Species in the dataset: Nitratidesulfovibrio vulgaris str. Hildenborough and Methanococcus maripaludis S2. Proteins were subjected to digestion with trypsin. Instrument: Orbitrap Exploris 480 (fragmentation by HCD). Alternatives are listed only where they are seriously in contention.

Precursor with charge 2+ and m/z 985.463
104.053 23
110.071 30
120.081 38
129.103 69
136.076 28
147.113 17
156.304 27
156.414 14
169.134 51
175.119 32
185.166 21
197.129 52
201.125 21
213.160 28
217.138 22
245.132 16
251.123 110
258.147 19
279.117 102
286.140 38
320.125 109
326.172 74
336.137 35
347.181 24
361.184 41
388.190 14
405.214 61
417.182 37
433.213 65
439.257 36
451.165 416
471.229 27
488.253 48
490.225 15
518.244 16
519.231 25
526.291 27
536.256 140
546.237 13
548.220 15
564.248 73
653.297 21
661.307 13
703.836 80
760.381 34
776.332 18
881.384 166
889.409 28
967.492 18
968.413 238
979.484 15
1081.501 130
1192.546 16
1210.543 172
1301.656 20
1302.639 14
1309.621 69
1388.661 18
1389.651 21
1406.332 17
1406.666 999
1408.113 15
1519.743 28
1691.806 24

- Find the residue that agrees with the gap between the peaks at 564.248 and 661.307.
  Difference 97.059, in line with proline (P) (residue mass 97.053).

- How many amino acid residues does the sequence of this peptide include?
  Residues: 17.

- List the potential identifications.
  * MFGDIPVEISPMYEGER, probability 99%

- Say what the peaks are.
  175.119: y1 | 361.184: y3 | 490.225: y4 | 653.297: y5 | 881.384: y7 | 968.413: y8 | 1081.501: y9 | 1210.543: y10 | 1309.621: y11 | 1406.666: y12 | 703.836: y12++ | 1519.743: y13 | 1691.806: y15 | 279.117: b2 | 336.137: b3 | 451.165: b4 | 564.248: b5 | 661.307: b6 | 760.381: b7 | 889.409: b8 | 1192.546: y10-H2O | 1388.661: y12-H2O | 1389.651: y12-NH3 | 546.237: b5-H2O | 251.123: a2 | 536.256: a5 | 169.134: int. PV-CO | 197.129: int. PV | 201.125: int. IS | 286.140: int. GDI | 320.125: int. FGD | 326.172: int. DIP | 439.257: int. IPVE | 526.291: int. PVEIS | 104.053: imm. M | 120.081: imm. F | 136.076: imm. Y

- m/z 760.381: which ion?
  That's b7 at m/z 760.381, in other words the first 7 residues (MFGDIPV), charge 1+.